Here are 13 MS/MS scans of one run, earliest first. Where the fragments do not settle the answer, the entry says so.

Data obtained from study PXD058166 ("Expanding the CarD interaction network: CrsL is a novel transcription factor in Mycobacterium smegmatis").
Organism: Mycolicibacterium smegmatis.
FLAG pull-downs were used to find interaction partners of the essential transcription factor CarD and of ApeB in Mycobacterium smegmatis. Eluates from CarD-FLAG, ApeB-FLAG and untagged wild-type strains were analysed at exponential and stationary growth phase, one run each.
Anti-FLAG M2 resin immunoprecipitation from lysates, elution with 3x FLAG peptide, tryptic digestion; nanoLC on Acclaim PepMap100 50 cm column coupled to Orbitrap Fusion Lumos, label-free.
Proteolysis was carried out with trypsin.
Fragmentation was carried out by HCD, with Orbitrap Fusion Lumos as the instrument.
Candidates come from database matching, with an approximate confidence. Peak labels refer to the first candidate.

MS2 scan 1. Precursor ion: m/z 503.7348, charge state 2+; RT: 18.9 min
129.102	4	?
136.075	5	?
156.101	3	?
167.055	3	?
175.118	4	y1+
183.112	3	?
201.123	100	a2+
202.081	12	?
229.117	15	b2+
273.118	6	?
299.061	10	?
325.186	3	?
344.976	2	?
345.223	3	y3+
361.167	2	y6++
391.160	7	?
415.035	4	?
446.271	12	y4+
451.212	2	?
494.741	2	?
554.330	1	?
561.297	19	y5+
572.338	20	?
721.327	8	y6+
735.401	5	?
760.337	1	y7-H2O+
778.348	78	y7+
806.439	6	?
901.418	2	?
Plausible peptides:
1. DIGC(+57.02)DTVAR | 99%
Molecular formula: C39H67N13O16S | Mass error: +0.1 ppm | Bond coverage: 6 of 8 | Taxon: Mycolicibacterium smegmatis | Order taken from the database: D1-I2, V7-A8

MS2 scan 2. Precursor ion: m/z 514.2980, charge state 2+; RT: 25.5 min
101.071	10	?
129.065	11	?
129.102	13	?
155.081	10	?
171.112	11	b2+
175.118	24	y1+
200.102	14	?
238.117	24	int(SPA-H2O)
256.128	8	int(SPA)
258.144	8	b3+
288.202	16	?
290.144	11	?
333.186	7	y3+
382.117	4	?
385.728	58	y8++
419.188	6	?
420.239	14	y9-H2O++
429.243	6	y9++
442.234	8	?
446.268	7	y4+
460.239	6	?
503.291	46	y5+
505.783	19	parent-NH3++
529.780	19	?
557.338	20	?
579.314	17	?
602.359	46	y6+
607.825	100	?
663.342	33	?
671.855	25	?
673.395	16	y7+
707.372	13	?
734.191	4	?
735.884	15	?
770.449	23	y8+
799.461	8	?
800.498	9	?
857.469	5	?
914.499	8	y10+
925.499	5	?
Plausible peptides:
1. LGSPAVGIASR | 99%
Molecular formula: C44H78N14O14 | Mass error: -0.7 ppm | Bond coverage: 9 of 10 | Order taken from the database: A9-S10

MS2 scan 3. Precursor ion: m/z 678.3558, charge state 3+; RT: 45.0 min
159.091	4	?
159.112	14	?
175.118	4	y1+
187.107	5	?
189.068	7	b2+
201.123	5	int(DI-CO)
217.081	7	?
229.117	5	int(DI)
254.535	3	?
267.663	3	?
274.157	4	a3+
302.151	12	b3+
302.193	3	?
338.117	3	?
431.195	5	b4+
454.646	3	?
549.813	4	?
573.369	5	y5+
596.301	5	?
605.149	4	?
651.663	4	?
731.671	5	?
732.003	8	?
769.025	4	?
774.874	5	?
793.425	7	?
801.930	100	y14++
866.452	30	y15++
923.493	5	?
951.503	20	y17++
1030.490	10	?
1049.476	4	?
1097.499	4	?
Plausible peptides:
1. MGIEPALREQGYDITAIR | 90%
Molecular formula: C88H145N25O28S | Mass error: +2.2 ppm | Bond coverage: 6 of 17 | Taxon: Mycolicibacterium smegmatis | Order taken from the database: P5-D13, I14-I17

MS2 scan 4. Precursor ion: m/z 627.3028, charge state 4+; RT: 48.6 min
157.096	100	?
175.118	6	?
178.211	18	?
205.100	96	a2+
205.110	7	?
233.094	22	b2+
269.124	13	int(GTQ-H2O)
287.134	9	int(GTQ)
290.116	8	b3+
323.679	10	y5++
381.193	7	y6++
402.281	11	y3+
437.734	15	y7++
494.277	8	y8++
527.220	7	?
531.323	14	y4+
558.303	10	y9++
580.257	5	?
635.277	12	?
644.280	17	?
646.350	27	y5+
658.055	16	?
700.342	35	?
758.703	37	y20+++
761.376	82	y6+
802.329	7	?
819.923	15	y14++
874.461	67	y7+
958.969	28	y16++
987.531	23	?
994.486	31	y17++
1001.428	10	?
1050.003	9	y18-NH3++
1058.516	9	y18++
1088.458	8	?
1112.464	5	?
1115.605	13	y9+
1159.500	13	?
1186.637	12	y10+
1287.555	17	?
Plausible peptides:
1. TMGTQADYSHEVAQIIDDEVRK | 99%
Molecular formula: C105H168N30O39S | Mass error: +0.6 ppm | Bond coverage: 14 of 21 | Taxon: Mycolicibacterium smegmatis | Order taken from the database: T1-M2, D7-Y8, S9-V12, V20-K22

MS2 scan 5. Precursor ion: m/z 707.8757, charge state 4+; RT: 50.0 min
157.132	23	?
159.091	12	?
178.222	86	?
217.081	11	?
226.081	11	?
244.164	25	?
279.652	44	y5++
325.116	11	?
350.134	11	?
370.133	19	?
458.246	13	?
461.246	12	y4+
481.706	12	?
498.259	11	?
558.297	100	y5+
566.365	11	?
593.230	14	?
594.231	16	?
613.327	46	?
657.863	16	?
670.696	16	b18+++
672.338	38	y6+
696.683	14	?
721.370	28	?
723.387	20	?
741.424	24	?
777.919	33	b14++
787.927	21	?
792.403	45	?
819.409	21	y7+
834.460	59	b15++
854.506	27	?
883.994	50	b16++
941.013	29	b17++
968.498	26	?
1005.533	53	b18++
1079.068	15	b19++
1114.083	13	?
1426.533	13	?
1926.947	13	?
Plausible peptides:
1. GIAAEIDRVRYPNVLVNEFNPGQTR | 90%
Molecular formula: C124H198N38O38 | Mass error: +0.3 ppm | Bond coverage: 8 of 24 | Taxon: Mycolicibacterium smegmatis | Order taken from the database: G1-V14, G22-R25

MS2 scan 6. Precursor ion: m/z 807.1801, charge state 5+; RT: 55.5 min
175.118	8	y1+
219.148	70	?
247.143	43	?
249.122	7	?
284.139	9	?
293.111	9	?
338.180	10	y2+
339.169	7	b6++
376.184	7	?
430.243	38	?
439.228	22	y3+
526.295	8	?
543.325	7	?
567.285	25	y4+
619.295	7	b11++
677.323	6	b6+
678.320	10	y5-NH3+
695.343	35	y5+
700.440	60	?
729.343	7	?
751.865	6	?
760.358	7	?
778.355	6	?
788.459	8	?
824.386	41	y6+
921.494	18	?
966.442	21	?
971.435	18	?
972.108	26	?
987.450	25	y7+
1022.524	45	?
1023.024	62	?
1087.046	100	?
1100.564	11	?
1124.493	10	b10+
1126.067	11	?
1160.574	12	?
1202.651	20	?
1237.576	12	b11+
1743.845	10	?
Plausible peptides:
1. KGQESFNFGELFAYTKVC(+57.02)SHLGC(+57.02)PSSLYEQQTYR | 90%
Molecular formula: C179H263N47O56S2 | Mass error: +0.6 ppm | Bond coverage: 10 of 33 | Order taken from the database: K1-F6, N7-E10, F12-L27
Likely interfering peptide: VFESDTVARPDPSTFQVLPWK [z=3] - b2+ 247.143, b3+ 376.184, y3+ 430.243, y4+ 543.325, b7+ 778.355, y10+ 1202.651

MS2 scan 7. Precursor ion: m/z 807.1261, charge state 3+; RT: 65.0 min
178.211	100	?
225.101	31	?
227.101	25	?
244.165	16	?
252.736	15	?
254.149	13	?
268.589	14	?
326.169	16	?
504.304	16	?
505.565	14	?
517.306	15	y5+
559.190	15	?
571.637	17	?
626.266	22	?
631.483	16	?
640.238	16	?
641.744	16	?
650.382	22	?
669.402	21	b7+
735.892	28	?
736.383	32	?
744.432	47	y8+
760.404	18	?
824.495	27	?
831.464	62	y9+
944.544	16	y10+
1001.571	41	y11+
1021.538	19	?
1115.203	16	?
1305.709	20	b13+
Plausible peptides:
1. AAISGLRPPVLDDLGLSGGLASLAR | 90%
Molecular formula: C106H183N31O33 | Mass error: -1.2 ppm | Bond coverage: 7 of 24 | Taxon: Mycolicibacterium smegmatis | Order taken from the database: A1-R7, P8-D13, G18-L20, A21-R25

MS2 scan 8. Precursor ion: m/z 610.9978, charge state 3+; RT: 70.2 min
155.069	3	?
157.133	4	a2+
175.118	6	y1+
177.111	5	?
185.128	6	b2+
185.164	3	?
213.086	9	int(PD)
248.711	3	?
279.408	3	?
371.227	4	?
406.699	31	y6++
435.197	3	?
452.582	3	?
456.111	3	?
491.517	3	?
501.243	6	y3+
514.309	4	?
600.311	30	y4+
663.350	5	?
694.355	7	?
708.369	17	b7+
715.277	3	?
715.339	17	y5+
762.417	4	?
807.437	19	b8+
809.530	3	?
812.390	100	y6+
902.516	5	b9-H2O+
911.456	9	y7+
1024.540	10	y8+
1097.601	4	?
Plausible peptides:
1. LAGFGYVVLVPDVYYR | 99%
Molecular formula: C90H131N19O22 | Mass error: -0.0 ppm | Bond coverage: 9 of 15 | Taxon: Mycolicibacterium smegmatis | Order taken from the database: L1-A2, G3-V7

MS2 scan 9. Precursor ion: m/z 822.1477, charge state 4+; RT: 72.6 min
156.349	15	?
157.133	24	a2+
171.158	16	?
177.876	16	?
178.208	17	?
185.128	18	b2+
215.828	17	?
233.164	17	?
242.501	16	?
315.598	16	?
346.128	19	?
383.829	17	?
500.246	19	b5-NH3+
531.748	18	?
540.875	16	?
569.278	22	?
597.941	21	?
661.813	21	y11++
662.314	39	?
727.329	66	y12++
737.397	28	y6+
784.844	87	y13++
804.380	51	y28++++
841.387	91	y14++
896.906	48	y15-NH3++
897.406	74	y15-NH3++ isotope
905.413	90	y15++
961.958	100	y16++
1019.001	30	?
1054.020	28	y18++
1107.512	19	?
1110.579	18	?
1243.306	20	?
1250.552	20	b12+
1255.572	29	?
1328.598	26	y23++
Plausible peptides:
1. ALANFLFGDDDALIQIDMGEFHDRFTASR | 90%
Molecular formula: C146H217N39O46S | Mass error: +1.7 ppm | Bond coverage: 12 of 28 | Taxon: Mycolicibacterium smegmatis | Order taken from the database: A3-L6, F7-D11, G19-D23, R24-R29

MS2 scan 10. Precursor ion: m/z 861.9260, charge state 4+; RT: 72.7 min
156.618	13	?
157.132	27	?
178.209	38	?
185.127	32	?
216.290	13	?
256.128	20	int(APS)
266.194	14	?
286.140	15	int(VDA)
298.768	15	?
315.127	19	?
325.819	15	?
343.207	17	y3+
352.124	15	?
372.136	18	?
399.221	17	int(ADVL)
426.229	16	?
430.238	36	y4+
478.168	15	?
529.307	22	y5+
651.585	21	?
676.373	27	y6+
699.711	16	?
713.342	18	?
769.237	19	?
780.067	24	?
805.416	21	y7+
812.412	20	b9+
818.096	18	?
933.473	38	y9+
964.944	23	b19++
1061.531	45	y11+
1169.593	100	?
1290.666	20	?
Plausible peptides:
1. AGVDAADVLGFDLM(+15.99)THDLAPSAVTGAAGEFVSAPR | 90%
Molecular formula: C150H234N40O51S | Mass error: +2.4 ppm | Bond coverage: 9 of 34 | Taxon: Mycolicibacterium smegmatis | Order taken from the database: A1-L9, G10-A19, P20-T24, G25-A26, A27-G28, A33-R35

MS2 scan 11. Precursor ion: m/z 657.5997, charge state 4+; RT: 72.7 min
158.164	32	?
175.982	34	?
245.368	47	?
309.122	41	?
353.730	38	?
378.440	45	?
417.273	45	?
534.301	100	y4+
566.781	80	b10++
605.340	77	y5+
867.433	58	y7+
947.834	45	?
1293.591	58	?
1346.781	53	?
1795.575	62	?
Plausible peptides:
1. AGVDKQQYLELLTSTLFDAPVYR | 60%

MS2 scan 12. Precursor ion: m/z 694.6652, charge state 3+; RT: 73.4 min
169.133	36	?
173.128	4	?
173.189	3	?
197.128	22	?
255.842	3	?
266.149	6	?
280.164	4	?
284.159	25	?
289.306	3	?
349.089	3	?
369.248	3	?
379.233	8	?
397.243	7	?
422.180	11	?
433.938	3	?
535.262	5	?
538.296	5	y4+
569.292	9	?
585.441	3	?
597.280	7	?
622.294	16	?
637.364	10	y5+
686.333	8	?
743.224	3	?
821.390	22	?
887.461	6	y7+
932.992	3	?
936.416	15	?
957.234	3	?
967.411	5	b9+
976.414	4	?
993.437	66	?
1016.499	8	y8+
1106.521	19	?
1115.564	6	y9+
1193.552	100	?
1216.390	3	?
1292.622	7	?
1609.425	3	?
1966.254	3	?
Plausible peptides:
1. YDFGGDVNVVESYVSYLR | 90%
Molecular formula: C95H136N22O31 | Mass error: -0.2 ppm | Bond coverage: 5 of 17 | Taxon: Mycolicibacterium smegmatis | Order taken from the database: Y1-V9, S12-Y13, S15-R18

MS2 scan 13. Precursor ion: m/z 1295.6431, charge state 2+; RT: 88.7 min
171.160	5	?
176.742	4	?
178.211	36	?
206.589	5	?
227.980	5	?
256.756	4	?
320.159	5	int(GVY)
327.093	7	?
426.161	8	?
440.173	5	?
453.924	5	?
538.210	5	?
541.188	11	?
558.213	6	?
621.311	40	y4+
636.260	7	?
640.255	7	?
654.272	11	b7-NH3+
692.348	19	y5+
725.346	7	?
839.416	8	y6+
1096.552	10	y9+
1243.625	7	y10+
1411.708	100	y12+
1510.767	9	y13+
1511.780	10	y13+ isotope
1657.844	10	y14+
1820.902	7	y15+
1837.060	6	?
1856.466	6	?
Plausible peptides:
1. LVDDNGGVYFVPAFSGLFAPYWR | 90%
Molecular formula: C126H172N28O32 | Mass error: +0.9 ppm | Bond coverage: 9 of 22 | Taxon: Mycolicibacterium smegmatis | Order taken from the database: L1-V8, P12-A13, S15-L17, P20-R23